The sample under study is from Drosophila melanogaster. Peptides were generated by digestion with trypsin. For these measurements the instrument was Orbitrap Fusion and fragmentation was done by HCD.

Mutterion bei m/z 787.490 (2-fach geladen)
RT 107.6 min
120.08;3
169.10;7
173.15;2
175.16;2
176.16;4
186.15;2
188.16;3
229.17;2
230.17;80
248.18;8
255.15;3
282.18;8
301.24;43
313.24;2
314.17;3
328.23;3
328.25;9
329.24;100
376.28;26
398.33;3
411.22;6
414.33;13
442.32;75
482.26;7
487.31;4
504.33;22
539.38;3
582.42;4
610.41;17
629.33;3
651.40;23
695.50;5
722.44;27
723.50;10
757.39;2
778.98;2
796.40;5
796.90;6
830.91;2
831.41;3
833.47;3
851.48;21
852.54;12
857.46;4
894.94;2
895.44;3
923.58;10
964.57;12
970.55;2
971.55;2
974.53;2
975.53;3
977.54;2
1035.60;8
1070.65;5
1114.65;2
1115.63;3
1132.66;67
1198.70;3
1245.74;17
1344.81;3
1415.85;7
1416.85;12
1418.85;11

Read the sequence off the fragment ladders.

Neutral precursor mass: 1572.965 Da, from m/z 787.490 at charge 2+.

y series, read from the C-terminus, starting from water plus a proton (19.018):
y1 376.28: +357.26 = K(+229.16)
y2 504.33: +128.05 = Q
y3 651.40: +147.07 = F
y4 722.44: +71.04 = A
y5 851.48: +129.04 = E
y6 964.57: +113.09 = L/I
y7 1035.60: +71.03 = A
y8 1132.66: +97.06 = P
y9 1245.74: +113.08 = L/I
Difference between MH+ and the last y ion: 328.23 = V with the terminal +229.16

b series, read from the N-terminus, starting from a proton (1.007):
b1 329.24: +328.23 = V with the terminal +229.16
b2 442.32: +113.08 = L/I
b3 539.38: +97.06 = P
b4 610.41: +71.03 = A
b5 723.50: +113.09 = L/I
b6 852.54: +129.04 = E
b7 923.58: +71.04 = A
b8 1070.65: +147.07 = F
b9 1198.70: +128.05 = Q
Final b -> MH+ less water: 357.26 = K(+229.16)

Result: [TMT6plex]-VLPAIEAFQK[TMT6plex], 1572.965 Da (calculated). The steps do not tell L from I, so the letters chosen there are not shown by the ladders.

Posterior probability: 99%
Peaks accounted for:
m/z 329.24: b1
m/z 230.17: whole tag
m/z 442.32: b2
m/z 1132.66: y8
m/z 301.24: a1
m/z 722.44: y4
m/z 376.28: y1
m/z 651.40: y3
m/z 504.33: y2
m/z 851.48: y5
m/z 610.41: b4
m/z 1245.74: y9
m/z 414.33: a2
m/z 852.54: b6
m/z 964.57: y6
m/z 723.50: b5
m/z 923.58: b7
m/z 1035.60: y7
m/z 282.18: int LPA
m/z 169.10: int PA
m/z 482.26: int PAIEA
m/z 411.22: int PAIE
m/z 1070.65: b8
m/z 695.50: a5
m/z 582.42: a4
m/z 487.31: y2-NH3
m/z 120.08: imm. F
m/z 629.33: int PAIEAF
m/z 1198.70: b9
m/z 539.38: b3
m/z 833.47: y5-H2O
m/z 314.17: int AIE
m/z 1115.63: y8-NH3
m/z 1114.65: y8-H2O
m/z 778.98: precursor-NH3++